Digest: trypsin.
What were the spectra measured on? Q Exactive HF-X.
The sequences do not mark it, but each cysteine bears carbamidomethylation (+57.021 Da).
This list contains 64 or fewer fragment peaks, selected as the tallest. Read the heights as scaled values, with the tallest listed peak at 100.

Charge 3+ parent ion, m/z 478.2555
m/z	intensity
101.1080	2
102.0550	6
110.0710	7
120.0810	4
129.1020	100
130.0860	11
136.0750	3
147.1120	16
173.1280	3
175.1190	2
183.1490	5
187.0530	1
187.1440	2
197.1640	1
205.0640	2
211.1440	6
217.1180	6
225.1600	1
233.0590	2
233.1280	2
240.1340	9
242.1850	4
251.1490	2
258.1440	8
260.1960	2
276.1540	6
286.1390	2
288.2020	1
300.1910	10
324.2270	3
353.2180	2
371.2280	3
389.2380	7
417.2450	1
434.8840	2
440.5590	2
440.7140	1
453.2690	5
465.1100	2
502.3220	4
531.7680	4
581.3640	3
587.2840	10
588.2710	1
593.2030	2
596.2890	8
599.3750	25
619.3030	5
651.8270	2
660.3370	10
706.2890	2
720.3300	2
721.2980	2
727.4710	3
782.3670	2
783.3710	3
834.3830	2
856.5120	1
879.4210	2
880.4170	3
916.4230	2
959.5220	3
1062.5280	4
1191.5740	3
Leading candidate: ELYLEDAPLELK (90%)
PTMs: none | Precursor error: -3.5 ppm | Cleavages seen: 5 of 11
Assigned peaks: 101.11 imm(K), 102.06 a1, 129.10 y1-H2O, 130.09 y1-NH3, 136.08 imm(Y), 147.11 y1, 242.19 y2-H2O, 260.20 y2, 300.19 y5^2, 371.23 y3-H2O, 389.24 y3, 453.27 internal PLEL, 502.32 y4, 581.36 y5-H2O, 599.38 y5, 834.38 b7